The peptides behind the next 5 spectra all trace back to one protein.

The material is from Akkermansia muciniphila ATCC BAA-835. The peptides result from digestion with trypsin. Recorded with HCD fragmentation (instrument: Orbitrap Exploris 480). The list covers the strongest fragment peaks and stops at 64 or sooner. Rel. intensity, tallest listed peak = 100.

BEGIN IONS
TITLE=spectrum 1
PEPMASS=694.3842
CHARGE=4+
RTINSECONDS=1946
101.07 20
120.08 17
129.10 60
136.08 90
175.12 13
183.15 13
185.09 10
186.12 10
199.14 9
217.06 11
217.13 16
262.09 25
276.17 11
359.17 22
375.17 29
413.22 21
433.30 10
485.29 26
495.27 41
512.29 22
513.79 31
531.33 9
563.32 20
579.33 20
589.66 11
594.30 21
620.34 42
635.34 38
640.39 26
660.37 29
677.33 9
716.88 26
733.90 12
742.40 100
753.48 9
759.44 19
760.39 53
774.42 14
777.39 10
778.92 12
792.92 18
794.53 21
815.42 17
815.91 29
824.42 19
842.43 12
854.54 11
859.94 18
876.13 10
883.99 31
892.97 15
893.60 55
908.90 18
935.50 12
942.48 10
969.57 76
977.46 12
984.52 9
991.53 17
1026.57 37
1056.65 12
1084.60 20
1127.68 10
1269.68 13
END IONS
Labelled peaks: 531.33 -> y_4 | 660.37 -> y_5 | 759.44 -> y_6 | 969.57 -> y_8 | 485.29 -> y_8²⁺ | 1084.60 -> y_9 | 1269.68 -> y_11 | 635.34 -> y_11²⁺ | 716.88 -> y_12²⁺ | 760.39 -> y_13²⁺ | 824.42 -> y_14²⁺ | 859.94 -> y_15²⁺ | 1056.65 -> b_10 | 1127.68 -> b_11 | 129.10 -> y_1-H2O | 742.40 -> y_6-NH3 | 815.42 -> y_14-H2O²⁺ | 815.91 -> y_14-NH3²⁺ | 101.07 -> immonium Q | 136.08 -> immonium Y
Best candidate: APIKLITGVYAQSYGQDPLVEEVRK
ID confidence: high, 99%
Other contenders: none

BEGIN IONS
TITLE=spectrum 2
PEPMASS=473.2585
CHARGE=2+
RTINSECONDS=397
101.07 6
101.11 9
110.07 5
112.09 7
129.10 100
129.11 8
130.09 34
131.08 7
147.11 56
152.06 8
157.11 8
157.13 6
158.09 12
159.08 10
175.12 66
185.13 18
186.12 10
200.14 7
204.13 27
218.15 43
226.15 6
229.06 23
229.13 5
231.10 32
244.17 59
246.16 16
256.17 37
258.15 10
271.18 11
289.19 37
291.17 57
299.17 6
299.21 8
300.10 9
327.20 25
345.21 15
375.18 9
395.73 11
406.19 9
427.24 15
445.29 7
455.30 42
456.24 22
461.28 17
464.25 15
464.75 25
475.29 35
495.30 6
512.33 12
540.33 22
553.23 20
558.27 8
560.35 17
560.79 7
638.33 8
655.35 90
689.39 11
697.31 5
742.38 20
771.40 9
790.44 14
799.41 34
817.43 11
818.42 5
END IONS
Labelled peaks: 147.11 -> y_1 | 204.13 -> y_2 | 291.17 -> y_3 | 406.19 -> y_4 | 427.24 -> b_4 | 540.33 -> b_5 | 655.35 -> b_6 | 742.38 -> b_7 | 799.41 -> b_8 | 129.10 -> y_1-H2O | 130.09 -> y_1-NH3 | 186.12 -> y_2-H2O | 771.40 -> y_8-H2O | 638.33 -> b_6-NH3 | 129.11 -> a_1 | 512.33 -> a_5 | 464.25 -> precursor-H2O²⁺ | 464.75 -> precursor-NH3²⁺ | 256.17 -> internal-AAI | 101.07 -> immonium Q | 101.11 -> immonium K | 112.09 -> immonium R-NH3
Best candidate: RQAAIDSGK
ID confidence: high, 99%
Other contenders: none

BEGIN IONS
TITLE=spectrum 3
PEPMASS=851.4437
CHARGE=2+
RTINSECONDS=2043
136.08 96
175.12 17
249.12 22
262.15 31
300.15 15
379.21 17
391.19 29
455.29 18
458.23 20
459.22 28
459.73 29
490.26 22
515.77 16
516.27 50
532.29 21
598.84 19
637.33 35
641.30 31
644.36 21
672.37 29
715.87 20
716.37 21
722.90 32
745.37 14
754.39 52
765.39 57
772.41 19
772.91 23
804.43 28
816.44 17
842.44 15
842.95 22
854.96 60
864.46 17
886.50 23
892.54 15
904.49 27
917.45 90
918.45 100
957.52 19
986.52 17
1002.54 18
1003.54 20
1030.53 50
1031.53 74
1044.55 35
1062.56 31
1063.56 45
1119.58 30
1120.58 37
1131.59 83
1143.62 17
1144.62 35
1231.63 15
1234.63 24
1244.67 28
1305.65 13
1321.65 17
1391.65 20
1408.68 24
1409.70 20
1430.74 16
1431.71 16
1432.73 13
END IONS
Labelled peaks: 175.12 -> y_1 | 379.21 -> y_3 | 516.27 -> y_4 | 644.36 -> y_5 | 886.50 -> y_7 | 957.52 -> y_8 | 1044.55 -> y_9 | 1131.59 -> y_10 | 1244.67 -> y_11 | 1430.74 -> y_13 | 715.87 -> y_13²⁺ | 772.41 -> y_14²⁺ | 458.23 -> b_5 | 745.37 -> b_8 | 842.44 -> precursor-H2O²⁺ | 300.15 -> internal-LGE | 716.37 -> y_13²⁺ iso1 | 772.91 -> y_14²⁺ iso1
Best candidate: ASLGEISSALEKHFGR
ID confidence: fairly high, 90%
Other contenders: none
Looks chimeric with: NGRPTDIYILSSNGPTVQFVESR (3+), giving 262.15 -> y_2 | 391.19 -> y_3 | 490.26 -> y_4 | 637.33 -> y_5 | 641.30 -> b_6 | 754.39 -> b_7 | 765.39 -> y_6 | 864.46 -> y_7 | 917.45 -> b_8 | 1030.53 -> b_9 | 1062.56 -> y_9 | 1119.58 -> y_10 | 1143.62 -> b_10

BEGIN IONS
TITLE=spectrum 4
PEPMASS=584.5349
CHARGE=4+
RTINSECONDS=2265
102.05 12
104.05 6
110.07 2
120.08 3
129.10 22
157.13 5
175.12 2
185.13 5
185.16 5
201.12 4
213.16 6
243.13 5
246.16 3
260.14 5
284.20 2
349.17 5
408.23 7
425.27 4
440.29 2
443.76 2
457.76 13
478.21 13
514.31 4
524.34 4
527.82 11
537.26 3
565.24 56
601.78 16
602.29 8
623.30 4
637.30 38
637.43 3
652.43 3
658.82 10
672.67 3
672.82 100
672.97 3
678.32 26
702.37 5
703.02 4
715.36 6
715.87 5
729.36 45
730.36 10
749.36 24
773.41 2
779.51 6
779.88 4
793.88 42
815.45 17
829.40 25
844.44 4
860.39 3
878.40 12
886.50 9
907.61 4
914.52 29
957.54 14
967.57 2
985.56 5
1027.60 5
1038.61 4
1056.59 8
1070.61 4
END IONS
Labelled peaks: 175.12 -> y_1 | 246.16 -> y_2 | 349.17 -> y_3 | 478.21 -> y_4 | 565.24 -> y_5 | 678.32 -> y_6 | 749.36 -> y_7 | 878.40 -> y_8 | 537.26 -> b_10²⁺ | 601.78 -> b_11²⁺ | 637.30 -> b_12²⁺ | 672.82 -> b_13²⁺ | 729.36 -> b_14²⁺ | 793.88 -> b_15²⁺ | 829.40 -> b_16²⁺ | 860.39 -> y_8-H2O | 157.13 -> internal-AL-CO | 185.13 -> internal-AL | 201.12 -> internal-LS | 243.13 -> internal-LE | 102.05 -> immonium E
Best candidate: LRAERDSAACEAALEALSECAR
ID confidence: high, 99%
Other contenders: none

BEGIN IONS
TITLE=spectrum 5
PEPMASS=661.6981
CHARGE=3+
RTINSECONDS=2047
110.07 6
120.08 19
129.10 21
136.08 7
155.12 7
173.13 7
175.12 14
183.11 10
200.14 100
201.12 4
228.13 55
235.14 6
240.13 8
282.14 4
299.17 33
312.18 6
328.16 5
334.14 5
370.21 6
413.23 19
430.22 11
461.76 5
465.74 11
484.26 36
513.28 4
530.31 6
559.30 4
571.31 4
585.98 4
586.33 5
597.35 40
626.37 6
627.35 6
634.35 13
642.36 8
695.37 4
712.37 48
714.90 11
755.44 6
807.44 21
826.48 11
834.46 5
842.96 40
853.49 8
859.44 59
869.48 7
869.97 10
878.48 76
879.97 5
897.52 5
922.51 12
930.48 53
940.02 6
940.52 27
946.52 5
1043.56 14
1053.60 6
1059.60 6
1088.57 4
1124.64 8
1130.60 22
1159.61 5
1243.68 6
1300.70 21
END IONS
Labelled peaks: 175.12 -> y_1 | 312.18 -> y_2 | 413.23 -> y_3 | 484.26 -> y_4 | 597.35 -> y_5 | 712.37 -> y_6 | 859.44 -> y_7 | 430.22 -> y_7²⁺ | 930.48 -> y_8 | 465.74 -> y_8²⁺ | 1043.56 -> y_9 | 1130.60 -> y_10 | 1243.68 -> y_11 | 1300.70 -> y_12 | 714.90 -> y_13²⁺ | 807.44 -> y_15²⁺ | 842.96 -> y_16²⁺ | 878.48 -> y_17²⁺ | 228.13 -> b_2 | 299.17 -> b_3 | 370.21 -> b_4 | 853.49 -> b_9 | 940.52 -> b_10 | 1053.60 -> b_11 | 1124.64 -> b_12 | 513.28 -> y_9-H2O²⁺ | 869.48 -> y_17-H2O²⁺ | 869.97 -> y_17-NH3²⁺ | 282.14 -> b_3-NH3 | 922.51 -> b_10-H2O | 461.76 -> b_10-H2O²⁺ | 627.35 -> b_13-H2O²⁺ | 200.14 -> a_2 | 173.13 -> internal-LS-CO | 183.11 -> internal-LS-H2O | 201.12 -> internal-LS | 328.16 -> internal-AAGQ | 334.14 -> internal-AFD | 110.07 -> immonium H | 120.08 -> immonium F
Best candidate: NLAAGQKGLSIAFDLATHR
ID confidence: high, 99%
Other contenders: none

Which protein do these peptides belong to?
methylmalonyl-CoA mutase (Amuc_1983, B2UNS8).

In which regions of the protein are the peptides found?
NLAAGQKGLSIAFDLATHR (96-114), RQAAIDSGK (444-452), LRAERDSAACEAALEALSECAR (490-511), ASLGEISSALEKHFGR (529-544), APIKLITGVYAQSYGQDPLVEEVRK (547-571).

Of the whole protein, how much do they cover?
Coverage = 91/714 residues = 13%.